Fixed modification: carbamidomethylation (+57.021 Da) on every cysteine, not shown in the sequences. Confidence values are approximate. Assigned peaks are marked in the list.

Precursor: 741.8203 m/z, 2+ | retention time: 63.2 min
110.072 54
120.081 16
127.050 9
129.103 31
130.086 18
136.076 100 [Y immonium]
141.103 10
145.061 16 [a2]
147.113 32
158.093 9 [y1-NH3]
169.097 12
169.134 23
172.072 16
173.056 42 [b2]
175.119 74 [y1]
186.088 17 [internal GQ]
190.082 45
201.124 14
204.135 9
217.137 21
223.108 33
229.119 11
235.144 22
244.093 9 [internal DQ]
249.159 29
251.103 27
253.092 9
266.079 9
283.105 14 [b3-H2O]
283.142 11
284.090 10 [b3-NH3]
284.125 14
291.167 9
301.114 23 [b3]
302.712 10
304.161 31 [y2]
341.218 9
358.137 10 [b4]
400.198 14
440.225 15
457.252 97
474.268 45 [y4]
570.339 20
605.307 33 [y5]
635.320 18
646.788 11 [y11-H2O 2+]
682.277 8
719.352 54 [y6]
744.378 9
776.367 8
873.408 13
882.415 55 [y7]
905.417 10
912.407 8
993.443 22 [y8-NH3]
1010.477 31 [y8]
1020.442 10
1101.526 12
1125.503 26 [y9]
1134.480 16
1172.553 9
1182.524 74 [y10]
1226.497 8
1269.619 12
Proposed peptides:
- DGQGDQYNMGIER - 99%
Modifications: none
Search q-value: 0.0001
From protein: cathepsin X (cpz-2, P92005)
Location: 441-453
Organism: Caenorhabditis elegans
Observed mass: 1481.626 Da

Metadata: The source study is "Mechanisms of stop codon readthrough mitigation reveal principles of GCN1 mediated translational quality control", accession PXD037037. The study covers Caenorhabditis elegans and Homo sapiens. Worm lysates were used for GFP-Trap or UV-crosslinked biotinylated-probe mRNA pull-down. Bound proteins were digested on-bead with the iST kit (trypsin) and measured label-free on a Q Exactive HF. Digestion was done with trypsin. Run on Q Exactive HF, fragmented with HCD.